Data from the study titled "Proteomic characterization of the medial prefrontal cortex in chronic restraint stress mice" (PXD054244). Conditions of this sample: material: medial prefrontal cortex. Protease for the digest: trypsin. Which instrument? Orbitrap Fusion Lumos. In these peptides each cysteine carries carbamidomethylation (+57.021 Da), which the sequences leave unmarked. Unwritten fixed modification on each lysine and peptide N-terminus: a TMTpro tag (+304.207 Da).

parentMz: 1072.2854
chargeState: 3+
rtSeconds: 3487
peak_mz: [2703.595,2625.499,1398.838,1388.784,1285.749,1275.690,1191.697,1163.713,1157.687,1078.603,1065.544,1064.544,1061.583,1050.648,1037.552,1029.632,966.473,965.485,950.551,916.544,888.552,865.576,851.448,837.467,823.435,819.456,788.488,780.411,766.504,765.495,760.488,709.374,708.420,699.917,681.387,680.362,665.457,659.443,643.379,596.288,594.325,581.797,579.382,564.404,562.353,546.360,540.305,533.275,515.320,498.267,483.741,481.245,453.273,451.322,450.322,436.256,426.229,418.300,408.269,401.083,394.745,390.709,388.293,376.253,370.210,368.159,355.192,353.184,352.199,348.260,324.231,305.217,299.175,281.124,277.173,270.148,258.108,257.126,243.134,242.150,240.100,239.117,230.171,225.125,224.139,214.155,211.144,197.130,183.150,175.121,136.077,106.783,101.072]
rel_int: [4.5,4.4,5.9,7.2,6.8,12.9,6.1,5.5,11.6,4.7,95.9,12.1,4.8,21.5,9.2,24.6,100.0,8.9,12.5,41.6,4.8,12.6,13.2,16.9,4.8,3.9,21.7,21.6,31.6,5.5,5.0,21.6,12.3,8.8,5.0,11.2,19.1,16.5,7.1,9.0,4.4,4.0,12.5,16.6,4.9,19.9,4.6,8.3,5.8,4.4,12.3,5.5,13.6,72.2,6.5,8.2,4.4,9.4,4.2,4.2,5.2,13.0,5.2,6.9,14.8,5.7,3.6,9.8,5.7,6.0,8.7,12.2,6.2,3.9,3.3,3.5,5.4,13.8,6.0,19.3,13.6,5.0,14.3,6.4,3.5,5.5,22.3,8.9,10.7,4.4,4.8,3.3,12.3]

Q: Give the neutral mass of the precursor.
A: 3213.834 Da. Working: subtract the proton mass 1.00728 from the m/z, then multiply by 3.

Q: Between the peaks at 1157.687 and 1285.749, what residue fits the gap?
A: Gap: 128.062 | Match: glutamine (Q) | Residue mass: 128.059

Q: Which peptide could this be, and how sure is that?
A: LQLEQIQQLQQQLQLQLEEQK [firm]

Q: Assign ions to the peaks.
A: y1 (451.322) | y2 (579.382) | y3 (708.420) | y4 (837.467) | y5 (950.551) | y6 (1078.603) | y7 (1191.697) | b1 (418.300) | b2 (546.360) | b3 (659.443) | b4 (788.488) | b5 (916.544) | b6 (1029.632) | b7 (1157.687) | b8 (1285.749) | b9 (1398.838) | y2-NH3 (562.353) | y4-H2O (819.456) | y6-NH3 (1061.583) | a4 (760.488) | a5 (888.552) | internal QIQ (370.210) | internal QIQQ (498.267) | imm Q (101.072) | whole tag (305.217)
Likely interfering peptide: MCLAADVPLIESGTAGYLGQVTTIK [z=3] - y2 (564.404) | b2 (596.288) | y3 (665.457) | b3 (709.374) | y4 (766.504) | b4 (780.411) | b5 (851.448) | y5 (865.576) | b6 (966.473) | y7 (1050.648) | b7 (1065.544)